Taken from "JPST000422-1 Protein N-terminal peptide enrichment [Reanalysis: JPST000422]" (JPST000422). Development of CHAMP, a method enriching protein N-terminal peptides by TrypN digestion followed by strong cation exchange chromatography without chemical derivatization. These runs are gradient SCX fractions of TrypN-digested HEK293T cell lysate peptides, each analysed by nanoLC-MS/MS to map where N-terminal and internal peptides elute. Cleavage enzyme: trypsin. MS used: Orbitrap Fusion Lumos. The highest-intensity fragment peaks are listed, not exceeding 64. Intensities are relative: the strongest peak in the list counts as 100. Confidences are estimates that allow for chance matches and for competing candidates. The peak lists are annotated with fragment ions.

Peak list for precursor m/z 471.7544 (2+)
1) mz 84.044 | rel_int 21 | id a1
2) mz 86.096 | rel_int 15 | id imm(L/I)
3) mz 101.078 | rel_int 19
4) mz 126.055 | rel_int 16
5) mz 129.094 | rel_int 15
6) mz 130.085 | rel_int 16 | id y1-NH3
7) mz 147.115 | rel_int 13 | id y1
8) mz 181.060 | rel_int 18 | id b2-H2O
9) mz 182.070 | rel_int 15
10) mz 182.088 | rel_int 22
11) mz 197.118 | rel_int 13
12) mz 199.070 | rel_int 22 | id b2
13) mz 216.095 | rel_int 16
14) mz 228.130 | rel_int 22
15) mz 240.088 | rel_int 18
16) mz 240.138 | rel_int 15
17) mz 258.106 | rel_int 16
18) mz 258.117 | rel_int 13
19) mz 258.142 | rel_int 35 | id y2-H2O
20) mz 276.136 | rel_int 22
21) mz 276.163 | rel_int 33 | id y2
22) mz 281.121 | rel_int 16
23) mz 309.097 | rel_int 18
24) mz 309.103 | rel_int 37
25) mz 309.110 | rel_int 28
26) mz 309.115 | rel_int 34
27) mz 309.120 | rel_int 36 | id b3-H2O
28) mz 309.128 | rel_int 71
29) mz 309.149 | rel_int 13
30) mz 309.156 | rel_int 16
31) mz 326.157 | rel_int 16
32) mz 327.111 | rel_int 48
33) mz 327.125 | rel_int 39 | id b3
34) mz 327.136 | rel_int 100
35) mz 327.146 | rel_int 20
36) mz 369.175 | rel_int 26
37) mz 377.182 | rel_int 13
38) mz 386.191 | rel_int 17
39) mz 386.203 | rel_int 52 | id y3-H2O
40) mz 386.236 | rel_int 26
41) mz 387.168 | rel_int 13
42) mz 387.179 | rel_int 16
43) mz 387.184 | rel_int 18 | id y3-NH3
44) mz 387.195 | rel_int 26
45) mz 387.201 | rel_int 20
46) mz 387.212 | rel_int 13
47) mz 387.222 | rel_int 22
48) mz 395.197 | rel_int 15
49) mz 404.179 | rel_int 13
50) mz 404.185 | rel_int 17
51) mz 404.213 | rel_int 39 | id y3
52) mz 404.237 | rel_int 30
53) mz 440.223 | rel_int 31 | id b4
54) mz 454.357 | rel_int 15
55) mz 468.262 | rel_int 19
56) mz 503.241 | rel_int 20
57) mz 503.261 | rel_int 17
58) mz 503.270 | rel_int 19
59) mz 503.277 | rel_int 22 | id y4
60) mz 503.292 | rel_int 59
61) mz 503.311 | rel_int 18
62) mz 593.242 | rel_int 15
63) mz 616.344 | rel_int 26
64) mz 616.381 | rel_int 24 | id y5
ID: [Gln->pyro-Glu]-QSQLVQEK 99%
Mods: cyclisation to pyroglutamate on the N-terminus
Formula: C40H67N11O15
Precursor mass error: +13.2 ppm
Matched intensity: 28%
Observed mass: 941.494 Da